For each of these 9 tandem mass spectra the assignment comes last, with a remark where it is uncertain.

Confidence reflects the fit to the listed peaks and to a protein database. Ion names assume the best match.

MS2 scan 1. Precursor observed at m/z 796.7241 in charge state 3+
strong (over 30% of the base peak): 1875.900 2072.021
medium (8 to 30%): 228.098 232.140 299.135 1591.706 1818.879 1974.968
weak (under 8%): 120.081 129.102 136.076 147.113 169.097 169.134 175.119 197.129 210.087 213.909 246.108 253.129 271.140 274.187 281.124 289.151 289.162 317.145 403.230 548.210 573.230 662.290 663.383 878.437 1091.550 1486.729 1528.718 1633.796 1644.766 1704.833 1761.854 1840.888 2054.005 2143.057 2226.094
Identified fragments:
mz,ion
175.119,y1+
232.140,y2+
662.290,y5+
1486.729,y12+
1633.796,y13+
1704.833,y14+
1761.854,y15+
1818.879,y16+
1875.900,y17+
1974.968,y18+
2072.021,y19+
2143.057,y20+
246.108,b3+
317.145,b4+
548.210,y4-NH3+
2054.005,y19-H2O+
2226.094,y21-H2O+
228.098,b3-H2O+
299.135,b4-H2O+
289.151,a4+
169.097,int. AP
169.134,int. PV-CO
197.129,int. PV
271.140,int. VGGG
120.081,imm F
Likeliest peptide: GSTAPVGGGAFPTIVEREPW[Dioxidation]DGR
Chance of being right: 0.85
Next best: something else (0.15)

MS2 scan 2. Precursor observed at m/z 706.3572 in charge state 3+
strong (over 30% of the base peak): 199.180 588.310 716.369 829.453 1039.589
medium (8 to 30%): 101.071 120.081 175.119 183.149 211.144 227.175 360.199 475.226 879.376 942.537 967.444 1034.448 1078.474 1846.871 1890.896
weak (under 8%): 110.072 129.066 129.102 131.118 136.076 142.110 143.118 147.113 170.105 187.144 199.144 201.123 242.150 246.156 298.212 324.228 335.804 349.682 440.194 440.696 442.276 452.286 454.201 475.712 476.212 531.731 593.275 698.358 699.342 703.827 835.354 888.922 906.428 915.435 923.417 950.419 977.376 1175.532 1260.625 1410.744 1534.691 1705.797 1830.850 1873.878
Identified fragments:
mz,ion
175.119,y1+
246.156,y2+
360.199,y3+
475.226,y4+
588.310,y5+
716.369,y6+
829.453,y7+
942.537,y8+
1039.589,y9+
1534.691,y13+
1890.896,y17+
227.175,b2+
298.212,b3+
879.376,b8+
950.419,b9+
1078.474,b10+
1175.532,b11+
698.358,y6-H2O+
699.342,y6-NH3+
349.682,y6-H2O++
1873.878,y17-NH3+
452.286,b5-H2O+
199.180,a2+
183.149,int. PI-CO
211.144,int. PI
242.150,int. LQ
324.228,int. PIL
101.071,imm Q
Likeliest peptide: IIAATIENAQPILQIDNAR + an iron(III) ion in place of three protons (+52.911 Da) (site open)
Chance of being right: 0.90

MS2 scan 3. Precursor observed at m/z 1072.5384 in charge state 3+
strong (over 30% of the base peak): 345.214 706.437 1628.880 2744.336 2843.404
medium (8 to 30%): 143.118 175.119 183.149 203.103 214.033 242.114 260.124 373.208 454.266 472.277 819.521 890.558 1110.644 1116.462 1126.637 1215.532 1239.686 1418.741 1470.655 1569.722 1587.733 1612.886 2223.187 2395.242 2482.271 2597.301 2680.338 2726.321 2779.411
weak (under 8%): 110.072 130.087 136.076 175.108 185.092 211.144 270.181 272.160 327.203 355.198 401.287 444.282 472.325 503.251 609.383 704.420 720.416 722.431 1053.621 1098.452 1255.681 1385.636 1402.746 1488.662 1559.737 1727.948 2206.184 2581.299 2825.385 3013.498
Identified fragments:
mz,ion
175.119,y1+
401.287,y3+
472.325,y4+
609.383,y5+
706.437,y6+
819.521,y7+
890.558,y8+
1053.621,y9+
1110.644,y10+
1239.686,y11+
1402.746,y12+
1628.880,y14+
1727.948,y15+
2223.187,y20+
2395.242,y22+
2482.271,y23+
2597.301,y24+
2843.404,y26+
3013.498,y28+
203.103,b2+
260.124,b3+
373.208,b4+
472.277,b5+
1488.662,b15+
1587.733,b16+
2206.184,y20-NH3+
2680.338,y25-CH4SO+
2779.411,y26-CH4SO+
2825.385,y26-H2O+
185.092,b2-H2O+
242.114,b3-H2O+
355.198,b4-H2O+
454.266,b5-H2O+
1470.655,b15-H2O+
1569.722,b16-H2O+
175.108,a2+
345.214,a4+
444.282,a5+
1559.737,a16+
183.149,int. LP-CO
211.144,int. LP
270.181,int. GIV
272.160,int. TGI
110.072,imm H
136.076,imm Y
Likeliest peptide: TTGIVM[Oxidation]DSGDGVTHTVP[Oxidation]IYEGYALPHAILR
Chance of being right: 0.65
Next best: something else (0.35)

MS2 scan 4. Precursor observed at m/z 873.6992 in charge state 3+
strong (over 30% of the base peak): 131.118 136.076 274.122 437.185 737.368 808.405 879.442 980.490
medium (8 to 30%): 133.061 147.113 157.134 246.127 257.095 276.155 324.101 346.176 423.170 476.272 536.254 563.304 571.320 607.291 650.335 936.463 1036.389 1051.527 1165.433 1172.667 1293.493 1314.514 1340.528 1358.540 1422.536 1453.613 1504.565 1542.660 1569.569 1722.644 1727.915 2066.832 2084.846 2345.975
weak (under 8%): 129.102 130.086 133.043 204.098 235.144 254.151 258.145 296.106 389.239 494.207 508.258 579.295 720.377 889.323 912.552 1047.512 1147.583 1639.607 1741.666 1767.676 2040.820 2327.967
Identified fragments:
mz,ion
147.113,y1+
276.155,y2+
389.239,y3+
476.272,y4+
563.304,y5+
650.335,y6+
737.368,y7+
808.405,y8+
879.442,y9+
980.490,y10+
1051.527,y11+
2345.975,y21+
274.122,b2+
437.185,b3+
536.254,b4+
607.291,b5+
720.377,b6+
1639.607,b13+
129.102,y1-H2O+
130.086,y1-NH3+
258.145,y2-H2O+
2327.967,y21-H2O+
1504.565,b12-CH4SO+
1722.644,b14-H2O+
246.127,a2+
508.258,a4+
579.295,a5+
296.106,int. C[Carbamidomethyl]Y-CO
324.101,int. C[Carbamidomethyl]Y
423.170,int. C[Carbamidomethyl]YV
494.207,int. C[Carbamidomethyl]YVA
133.043,imm C(cam)
136.076,imm Y
Likeliest peptide: LC[Carbamidomethyl]YVALDFEQEM[Oxidation]ATAASSSSLEK with an iron(III) ion in place of three protons (+52.911 Da); the site is not settled
Chance of being right: 0.90

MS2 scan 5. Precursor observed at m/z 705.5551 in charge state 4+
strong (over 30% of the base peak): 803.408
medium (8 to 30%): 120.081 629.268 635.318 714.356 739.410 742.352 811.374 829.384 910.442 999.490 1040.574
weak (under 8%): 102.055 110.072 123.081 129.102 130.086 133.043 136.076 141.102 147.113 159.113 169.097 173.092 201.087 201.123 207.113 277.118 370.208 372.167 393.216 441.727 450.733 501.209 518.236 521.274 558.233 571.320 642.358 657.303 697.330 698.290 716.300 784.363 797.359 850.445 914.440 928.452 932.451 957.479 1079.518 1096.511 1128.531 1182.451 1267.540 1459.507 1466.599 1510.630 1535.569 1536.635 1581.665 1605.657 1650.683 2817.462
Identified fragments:
mz,ion
147.113,y1+
393.216,y3+
521.274,y4+
635.318,y5+
803.408,y7+
932.451,y8+
1079.518,y9+
372.167,b3+
501.209,b4+
629.268,b5+
742.352,b6+
829.384,b7+
928.452,b8+
999.490,b9+
698.290,b12++
129.102,y1-H2O+
130.086,y1-NH3+
571.320,y5-CH4SO+
642.358,y6-CH4SO+
739.410,y7-CH4SO+
914.440,y8-H2O+
811.374,b7-H2O+
910.442,b8-H2O+
207.113,a2+
714.356,a6+
141.102,int. PA-CO
169.097,int. PA
201.123,int. LS
277.118,int. FE
558.233,int. YHEQ
657.303,int. PANQM[Oxidation]V
102.055,imm E
110.072,imm H
120.081,imm F
133.043,imm C(cam)
136.076,imm Y
Likeliest peptide: AYHEQLSVAEITNAC[Carbamidomethyl]FEPANQM[Oxidation]VK plus an iron(III) ion in place of three protons (+52.911 Da), site not determined
Chance of being right: 0.90

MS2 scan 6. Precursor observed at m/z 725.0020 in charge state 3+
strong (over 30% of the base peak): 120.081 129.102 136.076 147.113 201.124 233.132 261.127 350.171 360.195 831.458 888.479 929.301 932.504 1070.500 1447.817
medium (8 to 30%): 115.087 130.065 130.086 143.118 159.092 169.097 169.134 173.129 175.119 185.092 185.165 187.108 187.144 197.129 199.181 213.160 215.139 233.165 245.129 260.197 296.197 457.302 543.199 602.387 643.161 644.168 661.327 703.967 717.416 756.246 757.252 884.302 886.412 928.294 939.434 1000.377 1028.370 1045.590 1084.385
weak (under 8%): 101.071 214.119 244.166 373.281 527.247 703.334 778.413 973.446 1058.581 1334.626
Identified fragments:
mz,ion
147.113,y1+
260.197,y2+
373.281,y3+
187.144,y3++
602.387,y6+
717.416,y7+
831.458,y8+
932.504,y9+
1045.590,y10+
261.127,b2+
360.195,b3+
643.161,b5+
756.246,b6+
928.294,b8+
129.102,y1-H2O+
130.086,y1-NH3+
457.302,y4-NH3+
197.129,b2-CH4SO+
296.197,b3-CH4SO+
233.132,a2+
Likeliest peptide: M[Oxidation]LVDDIGDVTITNDGATILK + an iron(III) ion in place of three protons (+52.911 Da) (site open)
Chance of being right: 0.90

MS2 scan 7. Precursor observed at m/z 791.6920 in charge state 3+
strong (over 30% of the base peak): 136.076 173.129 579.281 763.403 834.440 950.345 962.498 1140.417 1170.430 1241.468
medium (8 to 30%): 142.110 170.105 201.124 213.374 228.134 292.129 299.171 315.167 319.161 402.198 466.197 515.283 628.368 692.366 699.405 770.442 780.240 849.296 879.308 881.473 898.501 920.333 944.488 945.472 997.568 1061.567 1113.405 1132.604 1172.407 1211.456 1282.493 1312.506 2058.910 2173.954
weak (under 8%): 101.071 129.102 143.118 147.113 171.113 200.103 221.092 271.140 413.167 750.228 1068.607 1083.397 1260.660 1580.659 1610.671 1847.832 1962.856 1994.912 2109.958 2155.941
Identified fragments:
mz,ion
147.113,y1+
319.161,y3+
466.197,y4+
579.281,y5+
692.366,y6+
763.403,y7+
834.440,y8+
962.498,y9+
1061.567,y10+
1132.604,y11+
1260.660,y13+
2058.910,y20+
201.124,b2+
315.167,b3+
780.240,b7+
879.308,b8+
950.345,b9+
1113.405,b10+
1170.430,b11+
1241.468,b12+
1312.506,b13+
1610.671,b16+
129.102,y1-H2O+
402.198,y4-CH4SO+
515.283,y5-CH4SO+
628.368,y6-CH4SO+
699.405,y7-CH4SO+
770.442,y8-CH4SO+
898.501,y9-CH4SO+
944.488,y9-H2O+
945.472,y9-NH3+
997.568,y10-CH4SO+
1068.607,y11-CH4SO+
1994.912,y20-CH4SO+
173.129,a2+
143.118,int. AV-CO
171.113,int. AV
200.103,int. QA
221.092,int. YG
228.134,int. IN
271.140,int. QAA
292.129,int. AYG
299.171,int. AVQ
101.071,imm Q
136.076,imm Y
Likeliest peptide: SINPDEAVAYGAAVQAAILM[Oxidation]GDK + an iron(III) ion in place of three protons (+52.911 Da) (site open)
Chance of being right: 0.90

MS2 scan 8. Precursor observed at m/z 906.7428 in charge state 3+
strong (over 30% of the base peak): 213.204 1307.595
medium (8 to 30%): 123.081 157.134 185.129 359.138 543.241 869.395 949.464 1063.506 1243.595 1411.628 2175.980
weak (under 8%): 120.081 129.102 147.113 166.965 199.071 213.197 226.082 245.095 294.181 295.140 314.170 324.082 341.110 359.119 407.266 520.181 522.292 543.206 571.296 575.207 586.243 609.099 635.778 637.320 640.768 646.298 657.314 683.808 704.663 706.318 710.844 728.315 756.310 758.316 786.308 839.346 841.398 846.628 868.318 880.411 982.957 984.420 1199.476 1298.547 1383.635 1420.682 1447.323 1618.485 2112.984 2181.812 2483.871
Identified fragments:
mz,ion
147.113,y1+
294.181,y2+
407.266,y3+
522.292,y4+
637.320,y5+
949.464,y8+
1063.506,y9+
1307.595,y11+
1420.682,y12+
710.844,y12++
2175.980,y18+
185.129,b2+
314.170,b3+
543.241,b5+
1199.476,b10+
1298.547,b11+
1411.628,b12+
706.318,b12++
129.102,y1-H2O+
1243.595,y11-CH4SO+
640.768,b11-H2O++
157.134,a2+
1383.635,a12+
245.095,int. PM[Oxidation]
341.110,int. END-H2O
359.119,int. END
359.138,int. PM[Oxidation]N
520.181,int. PDC[Trioxidation]R
543.206,int. PNTDD
756.310,int. PDC[Trioxidation]RHV
120.081,imm F
Likeliest peptide: ALENDPDC[Trioxidation]RHVIPM[Oxidation]NPNTDDLFK
Chance of being right: 0.80
Next best: something else (0.20)

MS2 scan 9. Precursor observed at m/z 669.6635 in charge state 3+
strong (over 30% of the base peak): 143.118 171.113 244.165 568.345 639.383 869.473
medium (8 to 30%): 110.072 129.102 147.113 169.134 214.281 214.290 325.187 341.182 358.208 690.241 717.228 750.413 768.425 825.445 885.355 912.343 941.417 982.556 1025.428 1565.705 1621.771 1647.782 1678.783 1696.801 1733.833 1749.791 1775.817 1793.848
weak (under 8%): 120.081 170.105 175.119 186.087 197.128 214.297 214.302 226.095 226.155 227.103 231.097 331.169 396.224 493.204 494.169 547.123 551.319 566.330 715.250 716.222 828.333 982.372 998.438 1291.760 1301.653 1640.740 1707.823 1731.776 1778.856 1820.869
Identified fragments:
mz,ion
147.113,y1+
244.165,y2+
358.208,y3+
568.345,y5+
639.383,y6+
768.425,y7+
869.473,y8+
982.556,y9+
1291.760,y12+
171.113,b2+
716.222,b6+
912.343,b8+
1025.428,b9+
129.102,y1-H2O+
226.155,y2-H2O+
341.182,y3-NH3+
551.319,y5-NH3+
750.413,y7-H2O+
143.118,a2+
169.134,int. PV-CO
197.128,int. PV
231.097,int. TE
325.187,int. PLN
396.224,int. APLN
110.072,imm H
Likeliest peptide: VAPEEHPVLLTEAPLNPK with an iron(III) ion in place of three protons (+52.911 Da) (unlocalised)
Chance of being right: 0.90

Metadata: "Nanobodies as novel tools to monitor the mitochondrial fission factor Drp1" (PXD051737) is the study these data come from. This one is from Homo sapiens. Digestion was done with trypsin. MS instrument: Q Exactive HF. Multiply charged fragments may be listed at their singly charged m/z, since the data were charge-deconvoluted.